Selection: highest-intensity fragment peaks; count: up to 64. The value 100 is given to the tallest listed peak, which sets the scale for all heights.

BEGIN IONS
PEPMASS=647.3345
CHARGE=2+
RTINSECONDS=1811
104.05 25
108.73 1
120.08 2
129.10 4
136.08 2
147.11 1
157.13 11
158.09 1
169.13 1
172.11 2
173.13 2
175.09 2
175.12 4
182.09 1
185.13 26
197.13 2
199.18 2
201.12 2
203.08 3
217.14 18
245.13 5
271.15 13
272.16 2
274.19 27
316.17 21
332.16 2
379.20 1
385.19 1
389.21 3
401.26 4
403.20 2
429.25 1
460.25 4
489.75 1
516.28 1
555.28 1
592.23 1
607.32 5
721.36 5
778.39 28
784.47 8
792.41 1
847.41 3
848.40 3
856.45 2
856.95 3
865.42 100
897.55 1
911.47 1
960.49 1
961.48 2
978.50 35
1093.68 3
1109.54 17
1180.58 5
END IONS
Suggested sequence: LAMISGNFADVR
Probability: 0.99
Other possibilities: none
PTMs: none
Elemental formula: C56H92N16O17S
Intensity explained: 87%
Backbone bonds with an ion: 11 of 11
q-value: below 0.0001
Protein match: O-phosphoserine--tRNA(Cys) ligase (sepS, Q6LZE1)
Protein's organism: Methanococcus maripaludis
Precursor neutral mass: 1292.654 Da
Order not fixed by the main ion series: none
Peak identities:
imm(M) 104.05
imm(F) 120.08
a(2) 157.13
y(1)-17 158.09
int(IS-28) 173.13
int(AM-28) 175.09
y(1) 175.12
b(2) 185.13
int(IS) 201.12
int(AM) 203.08
int(MI-28) 217.14
int(MI) 245.13
y(2) 274.19
b(3) 316.17
int(MIS) 332.16
y(3) 389.21
a(4) 401.26
int(AMIS) 403.20
b(4) 429.25
y(4) 460.25
y(9)^2 489.75
b(5) 516.28
y(10)^2 555.28
y(5) 607.32
y(6) 721.36
y(7) 778.39
y(8)-18 847.41
y(8) 865.42
y(9)-18 960.49
y(9)-17 961.48
y(9) 978.50
y(10) 1109.54
y(11) 1180.58

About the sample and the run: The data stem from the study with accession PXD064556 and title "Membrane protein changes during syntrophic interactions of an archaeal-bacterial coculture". Species in the dataset: Nitratidesulfovibrio vulgaris str. Hildenborough and Methanococcus maripaludis S2. Experimental condition: treatment: monoculture; material: whole cells; medium: CCMA medium, anaerobic, 37 °C; time: stationary phase. Protein cleavage by trypsin. Instrument used: Orbitrap Exploris 480. Fragmentation used: HCD.